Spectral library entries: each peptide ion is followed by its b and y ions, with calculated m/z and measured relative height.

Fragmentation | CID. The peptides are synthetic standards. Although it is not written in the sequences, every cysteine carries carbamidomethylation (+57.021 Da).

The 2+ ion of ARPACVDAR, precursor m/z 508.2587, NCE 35
175.12 : 30 <y1>, 228.15 : 44 <b2>,
230.63 : 1 <y4++>, 246.16 : 643 <y2>,
278.64 : 1 <b5++>, 325.20 : 1 <b3>,
328.17 : 6 <b6++>, 346.16 : 1 <y6++>,
361.18 : 7 <y3>, 385.68 : 4 <b7++>,
394.69 : 29 <y7++>, 396.24 : 5 <b4>,
421.20 : 4 <b8++>, 460.25 : 9 <y4>,
472.74 : 8 <y8++>, 556.27 : 3 <b5>,
620.28 : 8 <y5>, 655.33 : 9 <b6>,
691.32 : 2 <y6>, 770.36 : 999 <b7>,
788.37 : 127 <y7>, 841.40 : 20 <b8>

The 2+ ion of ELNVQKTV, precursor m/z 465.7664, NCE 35
219.13 : 208 <y2>, 238.15 : 3 <y4++>,
243.13 : 81 <b2>, 287.68 : 4 <y5++>,
344.70 : 64 <y6++>, 347.23 : 545 <y3>,
356.70 : 18 <b6++>, 357.18 : 74 <b3>,
401.25 : 24 <y7++>, 407.23 : 269 <b7++>,
456.25 : 999 <b4>, 475.29 : 563 <y4>,
574.36 : 159 <y5>, 584.30 : 73 <b5>,
688.40 : 281 <y6>, 712.40 : 71 <b6>,
801.48 : 18 <y7>, 813.45 : 123 <b7>

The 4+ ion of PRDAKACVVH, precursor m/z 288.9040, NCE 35
127.58 : 106 <b2++>, 156.08 : 335 <y1>,
177.61 : 12 <y3++>, 185.10 : 263 <b3++>,
190.11 : 3 <b5+++>, 213.79 : 58 <b6+++>,
220.62 : 39 <b4++>, 254.16 : 93 <b2>,
255.15 : 314 <y2>, 262.14 : 47 <y7+++>,
267.13 : 63 <b7+++>, 293.14 : 4 <y5++>,
300.16 : 23 <b8+++>, 300.48 : 23 <y8+++>,
320.18 : 62 <b6++>, 333.18 : 41 <b9+++>,
352.52 : 999 <y9+++>, 354.21 : 135 <y3>,
357.19 : 201 <y6++>, 369.19 : 66 <b3>,
392.71 : 378 <y7++>, 400.20 : 120 <b7++>,
440.23 : 52 <b4>, 449.73 : 204 <b8++>,
450.22 : 460 <y8++>, 499.27 : 5 <b9++>,
514.24 : 21 <y4>, 568.32 : 3 <b5>,
585.28 : 20 <y5>, 713.38 : 6 <y6>

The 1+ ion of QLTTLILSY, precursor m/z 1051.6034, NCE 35
343.20 : 17 <b3>, 382.20 : 22 <y3>,
444.25 : 19 <b4>, 495.28 : 32 <y4>,
557.33 : 150 <b5>, 608.37 : 126 <y5>,
670.41 : 558 <b6>, 709.41 : 75 <y6>,
783.50 : 542 <b7>, 810.46 : 70 <y7>,
870.53 : 999 <b8>, 923.54 : 8 <y8>

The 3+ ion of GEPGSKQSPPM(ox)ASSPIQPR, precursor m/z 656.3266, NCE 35
187.07 : 13 <b2>, 200.62 : 4 <y3++>,
257.16 : 1 <y4++>, 272.17 : 74 <y2>,
284.12 : 5 <b3>, 305.69 : 45 <y5++>,
341.15 : 20 <b4>, 349.20 : 16 <y6++>,
386.19 : 1 <b8++>, 400.23 : 33 <y3>,
428.18 : 23 <b5>, 428.24 : 23 <y8++>,
434.71 : 16 <b9++>, 483.24 : 17 <b10++>,
501.76 : 4 <y9++>, 513.31 : 21 <y4>,
550.28 : 114 <y10++>, 556.27 : 11 <b6>,
556.76 : 68 <b11++>, 592.27 : 193 <b12++>,
598.81 : 726 <y11++>, 610.37 : 528 <y5>,
635.79 : 229 <b13++>, 642.32 : 89 <y12++>,
679.31 : 357 <b14++>, 684.33 : 35 <b7>,
697.40 : 217 <y6>, 706.35 : 28 <y13++>,
727.83 : 10 <b15++>, 770.40 : 58 <y14++>,
771.36 : 268 <b8>, 784.37 : 222 <b16++>,
784.43 : 222 <y7>, 813.92 : 101 <y15++>,
842.43 : 146 <y16++>, 848.40 : 169 <b17++>,
855.47 : 124 <y8>, 868.42 : 18 <b9>,
890.95 : 999 <y17++>, 955.48 : 2 <y18++>,
965.47 : 1 <b10>, 1002.50 : 25 <y9>,
1099.56 : 28 <y10>, 1112.50 : 5 <b11>,
1183.54 : 2 <b12>, 1196.61 : 3 <y11>,
1270.57 : 9 <b13>, 1357.61 : 7 <b14>

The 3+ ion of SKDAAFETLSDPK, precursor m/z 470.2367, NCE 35
147.11 : 23 <y1>, 166.08 : 3 <b3++>,
180.10 : 1 <y3++>, 216.13 : 41 <b2>,
223.62 : 2 <y4++>, 237.12 : 8 <b5++>,
244.17 : 999 <y2>, 280.16 : 42 <y5++>,
310.66 : 53 <b6++>, 330.68 : 137 <y6++>,
359.19 : 101 <y3>, 375.18 : 272 <b7++>,
395.20 : 61 <y7++>, 402.20 : 16 <b4>,
425.70 : 196 <b8++>, 446.22 : 631 <y4>,
473.24 : 63 <b5>, 482.24 : 189 <b9++>,
504.26 : 19 <y9++>, 525.76 : 222 <b10++>,
539.77 : 6 <y10++>, 559.31 : 165 <y5>,
583.27 : 612 <b11++>, 597.29 : 16 <y11++>,
620.30 : 146 <b6>, 631.80 : 25 <b12++>,
660.36 : 244 <y6>, 661.34 : 58 <y12++>,
749.35 : 111 <b7>, 789.40 : 34 <y7>,
850.39 : 33 <b8>, 963.48 : 2 <b9>

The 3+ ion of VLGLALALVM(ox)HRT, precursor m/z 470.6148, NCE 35
207.12 : 1 <y3++>, 213.16 : 106 <b2>,
270.18 : 9 <b3>, 276.17 : 2 <y2>,
330.17 : 3 <y5++>, 383.27 : 9 <b4>,
386.71 : 5 <y6++>, 413.23 : 5 <y3>,
422.23 : 7 <y7++>, 454.30 : 8 <b5>,
478.77 : 12 <y8++>, 514.29 : 64 <y9++>,
560.26 : 3 <y4>, 567.39 : 17 <b6>,
567.84 : 17 <b11++>, 570.83 : 22 <y10++>,
599.34 : 999 <y11++>, 638.42 : 2 <b7>,
645.89 : 3 <b12++>, 655.88 : 171 <y12++>,
659.33 : 4 <y5>, 751.51 : 2 <b8>,
772.41 : 1 <y6>, 843.45 : 1 <y7>,
956.53 : 1 <y8>

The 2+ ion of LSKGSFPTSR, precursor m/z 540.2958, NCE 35
175.12 : 11 <y1>, 201.12 : 30 <b2>,
237.14 : 2 <b5++>, 262.15 : 8 <y2>,
304.16 : 3 <y5++>, 310.67 : 1 <b6++>,
329.22 : 50 <b3>, 359.20 : 1 <b7++>,
363.20 : 13 <y3>, 376.19 : 3 <y7++>,
386.24 : 48 <b4>, 440.24 : 999 <y8++>,
453.24 : 4 <b9++>, 460.25 : 284 <y4>,
473.27 : 49 <b5>, 483.75 : 450 <y9++>,
607.32 : 164 <y5>, 620.34 : 98 <b6>,
694.35 : 169 <y6>, 717.39 : 5 <b7>,
751.37 : 920 <y7>, 818.44 : 6 <b8>,
879.47 : 68 <y8>, 905.47 : 14 <b9>,
966.50 : 16 <y9>